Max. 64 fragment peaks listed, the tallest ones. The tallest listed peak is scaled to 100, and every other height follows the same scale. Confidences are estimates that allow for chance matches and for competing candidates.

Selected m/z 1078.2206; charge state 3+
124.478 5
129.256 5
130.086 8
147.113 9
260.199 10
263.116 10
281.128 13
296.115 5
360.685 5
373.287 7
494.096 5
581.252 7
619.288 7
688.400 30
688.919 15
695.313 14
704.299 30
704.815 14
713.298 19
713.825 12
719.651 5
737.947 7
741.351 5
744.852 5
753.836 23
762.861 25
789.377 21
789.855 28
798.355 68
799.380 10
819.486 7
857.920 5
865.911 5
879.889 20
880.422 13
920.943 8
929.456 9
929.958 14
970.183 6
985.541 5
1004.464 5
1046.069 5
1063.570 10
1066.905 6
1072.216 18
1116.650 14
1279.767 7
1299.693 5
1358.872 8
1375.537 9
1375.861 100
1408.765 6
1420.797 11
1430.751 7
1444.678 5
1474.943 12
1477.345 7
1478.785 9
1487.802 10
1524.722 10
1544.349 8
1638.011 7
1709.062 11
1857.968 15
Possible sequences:
1) [Acetyl]-THIQDNHDGTYTVAYVPDVTGRYTILIK [90%]
Modifications: acetylation on the N-terminus
Chemical formula: C145H222N38O46
Monoisotopic mass: 3231.6200 Da
Precursor error: +6.2 ppm
Matched intensity: 38%
Precursor neutral mass: 3231.640 Da
Residues whose order the peaks leave open: T1-H2, I3-T10, Y11-T12, V13-A14, P17-I25
Annotated peaks: 130.086: y1-NH3 | 147.113: y1 | 260.199: y2 | 263.116: b2-H2O | 281.128: b2 | 373.287: y3 | 581.252: b10++ | 619.288: b5-H2O | 688.400: y12++ | 704.299: b12-H2O++ | 713.298: b12++ | 737.947: y13++ | 753.836: b13-H2O++ | 789.855: b14-NH3++ | 798.355: b14++ | 879.889: b15++ | 1072.216: parent-H2O+++

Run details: Organism(s): Homo sapiens. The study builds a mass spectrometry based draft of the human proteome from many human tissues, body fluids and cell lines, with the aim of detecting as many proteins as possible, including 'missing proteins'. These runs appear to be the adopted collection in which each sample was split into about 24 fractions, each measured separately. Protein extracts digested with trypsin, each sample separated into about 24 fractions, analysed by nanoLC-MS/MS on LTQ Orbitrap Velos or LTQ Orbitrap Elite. Proteolytic enzyme: trypsin. Spectra were acquired by HCD fragmentation.